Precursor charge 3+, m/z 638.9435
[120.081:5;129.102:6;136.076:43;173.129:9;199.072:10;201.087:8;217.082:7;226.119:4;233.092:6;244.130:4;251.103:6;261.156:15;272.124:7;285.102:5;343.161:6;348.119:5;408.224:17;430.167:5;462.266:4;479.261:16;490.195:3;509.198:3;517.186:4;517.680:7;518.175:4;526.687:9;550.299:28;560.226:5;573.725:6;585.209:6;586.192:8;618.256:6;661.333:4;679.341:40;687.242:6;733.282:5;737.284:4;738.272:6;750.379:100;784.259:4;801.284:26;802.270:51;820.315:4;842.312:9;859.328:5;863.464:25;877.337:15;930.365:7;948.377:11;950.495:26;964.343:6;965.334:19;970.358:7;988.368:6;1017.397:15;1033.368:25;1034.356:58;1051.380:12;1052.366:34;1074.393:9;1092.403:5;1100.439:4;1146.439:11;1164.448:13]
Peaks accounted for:
120.081 → immonium F
129.102 → y1-H2O
136.076 → immonium Y
199.072 → int(DT-H2O)
201.087 → int(AE)
217.082 → int(DT)
233.092 → int(YS-H2O)
244.130 → y2-NH3
251.103 → int(YS)
261.156 → y2
272.124 → int(AEA)
285.102 → b2
343.161 → int(AEAA)
408.224 → y3
479.261 → y4
517.680 → b9-H2O^2
518.175 → b9-NH3^2
526.687 → b9^2
550.299 → y5
586.192 → b5
661.333 → y6-H2O
679.341 → y6
687.242 → b6
738.272 → b7-CH4SO
750.379 → y7
784.259 → b7-H2O
802.270 → b7
863.464 → y8
950.495 → y9
965.334 → b8
988.368 → b9-CH4SO
1034.356 → b9-H2O
1052.366 → b9
Possible sequences:
- HM[Oxidation]N[Deamidated]ADTDYSIAEAAFNK: 90%
Elemental formula: C81H119N21O31S; Calculated mass: 1913.8102 Da; Precursor error: -0.8 ppm; Share of listed intensity explained: 70%; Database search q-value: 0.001; Precursor neutral mass: 1913.809 Da; Order taken from the database: H1-M2, N3-D5, N16-K17

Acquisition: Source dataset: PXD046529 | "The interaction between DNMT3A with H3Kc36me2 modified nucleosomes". Sampled organism(s): Homo sapiens. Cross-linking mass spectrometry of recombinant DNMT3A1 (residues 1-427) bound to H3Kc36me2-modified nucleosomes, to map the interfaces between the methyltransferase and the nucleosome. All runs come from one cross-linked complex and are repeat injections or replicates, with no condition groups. The proteins were cleaved with trypsin. Instrument = Orbitrap Fusion Lumos.